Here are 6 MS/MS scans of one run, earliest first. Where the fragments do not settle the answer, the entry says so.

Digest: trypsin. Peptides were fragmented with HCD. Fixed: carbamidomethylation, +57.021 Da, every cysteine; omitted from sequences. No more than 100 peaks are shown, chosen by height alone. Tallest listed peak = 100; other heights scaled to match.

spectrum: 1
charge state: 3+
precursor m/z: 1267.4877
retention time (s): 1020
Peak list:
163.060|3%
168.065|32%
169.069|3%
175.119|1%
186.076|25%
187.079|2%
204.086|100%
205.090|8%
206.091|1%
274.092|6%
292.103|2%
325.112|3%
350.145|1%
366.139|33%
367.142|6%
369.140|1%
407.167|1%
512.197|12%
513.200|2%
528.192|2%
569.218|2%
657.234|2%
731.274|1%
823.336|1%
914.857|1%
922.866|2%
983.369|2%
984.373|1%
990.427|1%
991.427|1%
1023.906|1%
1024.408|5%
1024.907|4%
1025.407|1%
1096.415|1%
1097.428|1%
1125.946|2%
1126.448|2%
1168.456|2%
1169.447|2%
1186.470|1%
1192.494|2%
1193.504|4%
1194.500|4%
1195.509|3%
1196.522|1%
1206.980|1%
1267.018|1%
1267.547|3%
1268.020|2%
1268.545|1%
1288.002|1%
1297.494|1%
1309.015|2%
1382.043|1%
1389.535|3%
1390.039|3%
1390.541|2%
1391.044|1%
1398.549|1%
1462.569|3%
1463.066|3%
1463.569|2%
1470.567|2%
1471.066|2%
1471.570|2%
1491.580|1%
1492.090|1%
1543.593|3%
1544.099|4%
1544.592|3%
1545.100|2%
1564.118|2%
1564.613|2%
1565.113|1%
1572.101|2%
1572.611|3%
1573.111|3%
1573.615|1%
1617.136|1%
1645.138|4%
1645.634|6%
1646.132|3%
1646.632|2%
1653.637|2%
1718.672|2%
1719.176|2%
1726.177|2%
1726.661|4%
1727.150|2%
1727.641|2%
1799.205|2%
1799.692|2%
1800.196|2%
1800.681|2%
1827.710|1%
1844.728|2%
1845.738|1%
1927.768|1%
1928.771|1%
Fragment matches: {"175.119": "y1+", "823.336": "y7+", "983.369": "y8+", "1168.456": "y10+", "1297.494": "y11+", "1398.549": "y12+", "168.065": "HexNAc-2H2O oxonium", "186.076": "HexNAc-H2O oxonium", "204.086": "HexNAc oxonium", "366.139": "HexHexNAc oxonium", "512.197": "HexHexNAcFuc oxonium", "528.192": "Hex2HexNAc oxonium", "922.866": "Y0++", "1024.408": "Y1++", "1097.428": "Y1+Fuc++", "1125.946": "Y2++", "1206.980": "Y3++", "1288.002": "Y4++", "1844.728": "Y0+", "169.069": "HexNAc-2H2O oxonium iso1", "187.079": "HexNAc-H2O oxonium iso1", "205.090": "HexNAc oxonium iso1", "206.091": "HexNAc oxonium iso2", "367.142": "HexHexNAc oxonium iso1", "513.200": "HexHexNAcFuc oxonium iso1", "984.373": "y8+ iso1", "1024.907": "Y1++ iso1", "1025.407": "Y1++ iso2", "1126.448": "Y2++ iso1", "1845.738": "Y0+ iso1"}
Call: FANNTEGQCGTCTNDR, glycosylated (about 1956 Da of glycan, composition uncertain) - 90%
Measured neutral mass: 3799.441 Da

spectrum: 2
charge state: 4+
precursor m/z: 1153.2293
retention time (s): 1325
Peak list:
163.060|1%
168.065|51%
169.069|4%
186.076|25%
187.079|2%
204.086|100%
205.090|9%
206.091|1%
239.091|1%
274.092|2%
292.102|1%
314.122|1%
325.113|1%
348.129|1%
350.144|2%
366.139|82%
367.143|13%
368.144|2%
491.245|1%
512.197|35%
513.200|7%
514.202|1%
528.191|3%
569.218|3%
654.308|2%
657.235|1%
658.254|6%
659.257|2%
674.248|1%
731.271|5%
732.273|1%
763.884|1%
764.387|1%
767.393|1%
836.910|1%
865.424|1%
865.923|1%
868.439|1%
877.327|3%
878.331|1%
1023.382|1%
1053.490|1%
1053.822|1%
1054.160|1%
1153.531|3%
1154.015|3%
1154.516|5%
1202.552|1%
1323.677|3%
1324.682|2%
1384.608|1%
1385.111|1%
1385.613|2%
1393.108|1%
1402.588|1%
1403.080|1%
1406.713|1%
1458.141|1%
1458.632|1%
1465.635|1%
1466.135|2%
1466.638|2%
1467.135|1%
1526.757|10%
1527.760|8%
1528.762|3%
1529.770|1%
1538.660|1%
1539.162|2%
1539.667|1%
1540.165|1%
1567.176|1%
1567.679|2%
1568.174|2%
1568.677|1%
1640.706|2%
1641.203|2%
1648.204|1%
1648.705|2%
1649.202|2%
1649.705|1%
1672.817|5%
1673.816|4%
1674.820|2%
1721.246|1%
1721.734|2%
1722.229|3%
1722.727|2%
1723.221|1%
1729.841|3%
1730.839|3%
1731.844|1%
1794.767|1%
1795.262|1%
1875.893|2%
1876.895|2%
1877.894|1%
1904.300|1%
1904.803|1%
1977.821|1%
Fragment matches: no assignments
Call: no peptide assigned
Measured neutral mass: 4608.888 Da

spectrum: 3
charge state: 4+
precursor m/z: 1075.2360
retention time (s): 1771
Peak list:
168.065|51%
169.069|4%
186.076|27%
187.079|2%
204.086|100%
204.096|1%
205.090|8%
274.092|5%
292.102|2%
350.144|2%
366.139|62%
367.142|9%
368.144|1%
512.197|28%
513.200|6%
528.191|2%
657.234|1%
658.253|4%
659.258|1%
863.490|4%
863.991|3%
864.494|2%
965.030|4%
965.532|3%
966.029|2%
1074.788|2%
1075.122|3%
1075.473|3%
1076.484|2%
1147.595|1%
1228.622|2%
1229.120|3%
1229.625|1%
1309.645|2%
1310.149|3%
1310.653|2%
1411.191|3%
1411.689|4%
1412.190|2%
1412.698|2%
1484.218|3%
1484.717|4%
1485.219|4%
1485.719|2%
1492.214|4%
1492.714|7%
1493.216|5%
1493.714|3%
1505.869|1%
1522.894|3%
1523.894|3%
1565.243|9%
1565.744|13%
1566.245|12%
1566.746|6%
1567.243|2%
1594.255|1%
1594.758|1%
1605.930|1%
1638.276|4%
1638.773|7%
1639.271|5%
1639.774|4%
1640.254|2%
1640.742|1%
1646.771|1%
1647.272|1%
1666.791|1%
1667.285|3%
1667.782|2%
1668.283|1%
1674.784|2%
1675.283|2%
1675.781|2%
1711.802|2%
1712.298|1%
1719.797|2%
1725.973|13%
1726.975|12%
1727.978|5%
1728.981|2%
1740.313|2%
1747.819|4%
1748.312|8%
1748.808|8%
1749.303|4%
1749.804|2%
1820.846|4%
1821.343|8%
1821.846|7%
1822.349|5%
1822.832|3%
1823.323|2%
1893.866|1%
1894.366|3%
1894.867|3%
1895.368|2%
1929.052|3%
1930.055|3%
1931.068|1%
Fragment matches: no assignments
Call: no confident match
Measured neutral mass: 4296.915 Da

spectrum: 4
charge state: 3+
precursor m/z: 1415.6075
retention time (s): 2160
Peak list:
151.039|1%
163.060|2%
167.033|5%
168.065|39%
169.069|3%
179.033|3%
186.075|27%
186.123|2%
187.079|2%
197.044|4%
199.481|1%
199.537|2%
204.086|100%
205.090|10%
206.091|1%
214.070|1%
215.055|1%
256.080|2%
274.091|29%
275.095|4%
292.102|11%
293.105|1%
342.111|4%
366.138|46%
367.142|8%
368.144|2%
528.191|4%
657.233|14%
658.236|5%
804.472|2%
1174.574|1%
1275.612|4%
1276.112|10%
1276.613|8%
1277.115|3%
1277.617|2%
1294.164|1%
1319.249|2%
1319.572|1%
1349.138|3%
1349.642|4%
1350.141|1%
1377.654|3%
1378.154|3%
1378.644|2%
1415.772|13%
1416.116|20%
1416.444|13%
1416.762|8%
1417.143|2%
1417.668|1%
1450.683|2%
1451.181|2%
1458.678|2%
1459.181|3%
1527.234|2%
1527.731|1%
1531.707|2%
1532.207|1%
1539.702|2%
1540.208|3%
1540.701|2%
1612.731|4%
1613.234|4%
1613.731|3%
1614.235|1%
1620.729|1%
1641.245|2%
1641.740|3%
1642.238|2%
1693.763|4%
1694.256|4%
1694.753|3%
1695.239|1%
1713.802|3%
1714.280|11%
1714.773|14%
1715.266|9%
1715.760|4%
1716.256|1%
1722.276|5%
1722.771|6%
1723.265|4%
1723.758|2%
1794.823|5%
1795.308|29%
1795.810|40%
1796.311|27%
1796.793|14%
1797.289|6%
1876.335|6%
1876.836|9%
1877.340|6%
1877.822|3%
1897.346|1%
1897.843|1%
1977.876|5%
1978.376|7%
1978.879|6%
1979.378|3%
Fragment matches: {"342.111": "y2+", "804.472": "b8+", "168.065": "HexNAc-2H2O oxonium", "186.075": "HexNAc-H2O oxonium", "204.086": "HexNAc oxonium", "274.091": "NeuAc-H2O oxonium", "292.102": "NeuAc oxonium", "366.138": "HexHexNAc oxonium", "528.191": "Hex2HexNAc oxonium", "657.233": "HexHexNAcNeuAc oxonium", "1275.612": "Y1++", "186.123": "int(GK)", "169.069": "HexNAc-2H2O oxonium iso1", "187.079": "HexNAc-H2O oxonium iso1", "205.090": "HexNAc oxonium iso1", "206.091": "HexNAc oxonium iso2", "275.095": "NeuAc-H2O oxonium iso1", "293.105": "NeuAc oxonium iso1", "367.142": "HexHexNAc oxonium iso1", "368.144": "HexHexNAc oxonium iso2", "658.236": "HexHexNAcNeuAc oxonium iso1", "1276.112": "Y1++ iso1", "1276.613": "Y1++ iso2", "1277.115": "Y1++ iso3"}
Call: LAGKPTHVN(+1897.68)VSVVMAEVDGTCY - 90%
Calculated mass: 4243.8169 Da
Precursor mass error: -3.8 ppm
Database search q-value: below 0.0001
Measured neutral mass: 4243.801 Da

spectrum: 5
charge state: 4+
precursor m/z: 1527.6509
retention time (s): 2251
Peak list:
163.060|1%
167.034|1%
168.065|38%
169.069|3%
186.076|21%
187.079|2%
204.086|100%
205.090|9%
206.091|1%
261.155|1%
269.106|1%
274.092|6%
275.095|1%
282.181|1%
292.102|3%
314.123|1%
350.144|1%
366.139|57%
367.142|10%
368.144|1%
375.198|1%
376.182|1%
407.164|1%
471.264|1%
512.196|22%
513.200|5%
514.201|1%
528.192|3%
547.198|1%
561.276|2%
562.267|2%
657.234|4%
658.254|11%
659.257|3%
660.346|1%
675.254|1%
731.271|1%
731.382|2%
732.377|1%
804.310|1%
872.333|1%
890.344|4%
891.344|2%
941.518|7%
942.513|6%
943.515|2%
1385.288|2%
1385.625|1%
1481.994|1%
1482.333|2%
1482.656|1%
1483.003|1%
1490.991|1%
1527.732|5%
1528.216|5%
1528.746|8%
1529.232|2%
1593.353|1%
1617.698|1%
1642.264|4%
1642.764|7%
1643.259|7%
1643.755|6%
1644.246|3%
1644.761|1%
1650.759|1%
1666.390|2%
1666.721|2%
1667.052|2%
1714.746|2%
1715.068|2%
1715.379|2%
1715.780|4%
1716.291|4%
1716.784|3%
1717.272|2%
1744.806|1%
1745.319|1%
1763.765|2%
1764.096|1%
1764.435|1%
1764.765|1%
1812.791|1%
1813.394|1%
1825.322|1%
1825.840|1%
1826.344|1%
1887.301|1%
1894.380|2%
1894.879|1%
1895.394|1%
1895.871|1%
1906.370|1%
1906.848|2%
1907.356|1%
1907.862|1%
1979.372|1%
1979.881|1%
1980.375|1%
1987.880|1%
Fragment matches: no assignments
Call: no peptide assigned
Measured neutral mass: 6106.574 Da

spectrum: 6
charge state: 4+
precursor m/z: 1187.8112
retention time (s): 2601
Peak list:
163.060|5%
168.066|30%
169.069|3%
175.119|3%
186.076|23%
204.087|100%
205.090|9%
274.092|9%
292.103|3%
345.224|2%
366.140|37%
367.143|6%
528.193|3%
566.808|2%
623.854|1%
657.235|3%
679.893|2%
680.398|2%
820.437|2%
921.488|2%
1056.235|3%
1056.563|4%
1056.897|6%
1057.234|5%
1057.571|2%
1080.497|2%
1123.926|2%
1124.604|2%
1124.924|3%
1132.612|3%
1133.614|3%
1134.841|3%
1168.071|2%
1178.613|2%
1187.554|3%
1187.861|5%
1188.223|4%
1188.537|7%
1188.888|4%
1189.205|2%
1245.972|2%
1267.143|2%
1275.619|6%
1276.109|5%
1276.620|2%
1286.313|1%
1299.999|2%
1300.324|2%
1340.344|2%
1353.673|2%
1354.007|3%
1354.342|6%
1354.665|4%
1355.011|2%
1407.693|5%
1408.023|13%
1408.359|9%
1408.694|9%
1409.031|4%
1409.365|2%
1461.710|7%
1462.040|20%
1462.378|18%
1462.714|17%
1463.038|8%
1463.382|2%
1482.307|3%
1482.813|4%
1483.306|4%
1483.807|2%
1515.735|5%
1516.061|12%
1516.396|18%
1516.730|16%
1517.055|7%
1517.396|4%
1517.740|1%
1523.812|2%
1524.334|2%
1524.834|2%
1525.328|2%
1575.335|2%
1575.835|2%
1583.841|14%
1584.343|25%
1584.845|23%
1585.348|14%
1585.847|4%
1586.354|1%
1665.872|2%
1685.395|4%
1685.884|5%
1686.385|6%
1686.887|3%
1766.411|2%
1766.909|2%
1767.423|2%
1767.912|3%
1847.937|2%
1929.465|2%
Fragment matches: {"175.119": "y1+", "345.224": "y3+", "820.437": "y7+", "921.488": "y8+", "1132.612": "b10+", "566.808": "b10++", "679.893": "b12++", "168.066": "HexNAc-2H2O oxonium", "186.076": "HexNAc-H2O oxonium", "204.087": "HexNAc oxonium", "366.140": "HexHexNAc oxonium", "528.193": "Hex2HexNAc oxonium", "1056.235": "Y1+++", "1123.926": "Y2+++", "1482.307": "Y0++", "1583.841": "Y1++", "1685.395": "Y2++", "1766.411": "Y3++", "169.069": "HexNAc-2H2O oxonium iso1", "205.090": "HexNAc oxonium iso1", "367.143": "HexHexNAc oxonium iso1", "680.398": "b12++ iso1", "1056.563": "Y1+++ iso1", "1056.897": "Y1+++ iso2", "1057.234": "Y1+++ iso3", "1133.614": "b10+ iso1", "1482.813": "Y0++ iso1", "1483.306": "Y0++ iso2", "1483.807": "Y0++ iso3", "1584.343": "Y1++ iso1", "1584.845": "Y1++ iso2", "1585.348": "Y1++ iso3", "1685.884": "Y2++ iso1", "1686.385": "Y2++ iso2", "1686.887": "Y2++ iso3", "1766.909": "Y3++ iso1", "1767.423": "Y3++ iso2", "1767.912": "Y3++ iso3"}
Call: LSLHRPALEDLLLGSEANLTCTLTGLR, glycosylated (about 1785 Da of glycan, composition uncertain) - 90%
Measured neutral mass: 4747.216 Da